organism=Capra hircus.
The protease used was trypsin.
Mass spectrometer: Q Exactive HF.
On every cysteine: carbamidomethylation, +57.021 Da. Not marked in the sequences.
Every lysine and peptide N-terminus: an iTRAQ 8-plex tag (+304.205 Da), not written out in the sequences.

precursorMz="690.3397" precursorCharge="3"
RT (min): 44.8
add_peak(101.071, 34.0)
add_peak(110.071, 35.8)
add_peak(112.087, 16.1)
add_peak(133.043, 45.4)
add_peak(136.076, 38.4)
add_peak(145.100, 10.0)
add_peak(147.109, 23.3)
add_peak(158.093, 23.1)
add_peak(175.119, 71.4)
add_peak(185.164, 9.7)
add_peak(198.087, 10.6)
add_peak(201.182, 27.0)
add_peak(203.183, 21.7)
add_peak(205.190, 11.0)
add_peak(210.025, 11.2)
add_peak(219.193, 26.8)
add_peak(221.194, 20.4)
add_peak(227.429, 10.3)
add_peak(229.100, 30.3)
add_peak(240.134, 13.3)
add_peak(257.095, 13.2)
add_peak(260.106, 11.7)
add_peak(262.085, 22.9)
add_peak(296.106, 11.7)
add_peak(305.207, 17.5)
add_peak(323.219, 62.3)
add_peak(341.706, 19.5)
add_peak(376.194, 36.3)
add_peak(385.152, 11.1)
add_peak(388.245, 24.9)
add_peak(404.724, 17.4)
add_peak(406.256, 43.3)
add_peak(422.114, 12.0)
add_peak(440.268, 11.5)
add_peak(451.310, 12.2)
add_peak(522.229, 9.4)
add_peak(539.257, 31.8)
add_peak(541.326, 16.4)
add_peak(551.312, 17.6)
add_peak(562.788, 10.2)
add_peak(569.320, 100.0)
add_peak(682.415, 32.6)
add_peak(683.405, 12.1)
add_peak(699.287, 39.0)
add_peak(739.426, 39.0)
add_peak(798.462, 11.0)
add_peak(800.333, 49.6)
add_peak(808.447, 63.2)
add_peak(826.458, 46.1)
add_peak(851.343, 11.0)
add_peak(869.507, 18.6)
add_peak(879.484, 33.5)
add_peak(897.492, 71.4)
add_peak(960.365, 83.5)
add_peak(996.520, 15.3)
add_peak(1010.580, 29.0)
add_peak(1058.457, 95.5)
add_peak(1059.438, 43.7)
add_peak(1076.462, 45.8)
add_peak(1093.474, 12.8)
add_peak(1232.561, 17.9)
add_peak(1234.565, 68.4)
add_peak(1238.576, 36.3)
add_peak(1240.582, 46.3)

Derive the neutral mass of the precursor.
By the relation M = (m/z − 1.00728) × 3, M is 2067.997 Da.

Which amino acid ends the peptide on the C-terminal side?
Arginine [R].

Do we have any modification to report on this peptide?
No, none to report.

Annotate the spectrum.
{"b2": 569.320, "y8": 960.365, "y1": 175.119, "b6": 897.492, "b5-H2O": 808.447, "y7": 800.333, "b5": 826.458, "imm. C(cam)": 133.043, "y9": 1059.438, "b1": 406.256, "y6": 699.287, "b4": 739.426, "imm. Y": 136.076, "y4": 376.194, "b6-H2O": 879.484, "b3": 682.415, "y5": 539.257, "b7": 1010.580, "y1-NH3": 158.093, "internal CT": 262.085, "a6": 869.507, "b2-H2O": 551.312, "a2": 541.326, "imm. R-NH3": 112.087, "internal CTC": 422.114, "internal VC": 260.106, "a5": 798.462, "y5-NH3": 522.229}

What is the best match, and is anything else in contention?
{"TYLGSALVCTCYGGSR": 0.99}

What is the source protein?
Fibronectin (FN1, A0A8C2PDG4), residues 115 to 130.

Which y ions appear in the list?
y1, y4, y5, y6, y7, y8 and y9.

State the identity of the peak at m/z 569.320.
That's b2 at m/z 569.320, in other words the first 2 residues (TY), charge 1+.

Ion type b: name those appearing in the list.
b1, b2, b3, b4, b5, b6 and b7.